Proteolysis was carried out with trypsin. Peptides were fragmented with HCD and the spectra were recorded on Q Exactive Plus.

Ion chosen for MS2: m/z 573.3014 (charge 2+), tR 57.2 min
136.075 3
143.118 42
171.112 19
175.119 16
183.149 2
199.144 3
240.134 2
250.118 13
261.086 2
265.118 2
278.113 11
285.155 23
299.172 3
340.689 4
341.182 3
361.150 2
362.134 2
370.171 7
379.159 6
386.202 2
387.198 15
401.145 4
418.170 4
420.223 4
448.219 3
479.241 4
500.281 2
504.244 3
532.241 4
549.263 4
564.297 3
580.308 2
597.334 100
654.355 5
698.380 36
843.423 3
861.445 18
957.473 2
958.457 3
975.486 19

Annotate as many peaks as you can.
175.119,y1 +R
387.198,y3 +PD
500.281,y4 +L
597.334,y5 +P
299.172,y5^2+
698.380,y6 +T
861.445,y7 +Y
975.486,y8 +N
171.112,b2 +GI
285.155,b3 +N
448.219,b4 +Y
549.263,b5 +T
370.171,y3-NH3
580.308,y5-NH3
340.689,y6-H2O^2+
341.182,y6-NH3^2+
957.473,y8-H2O
958.457,y8-NH3
479.241,y8-H2O^2+
532.241,b5-NH3
143.118,a2
420.223,a4
564.297,parent-H2O^2+
250.118,NY-CO internal
265.118,YT internal
278.113,NY internal
361.150,NYT-H2O internal
379.159,NYT internal
136.075,immonium Y

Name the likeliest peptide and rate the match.
GINYTPLPDR
Match probability: 99%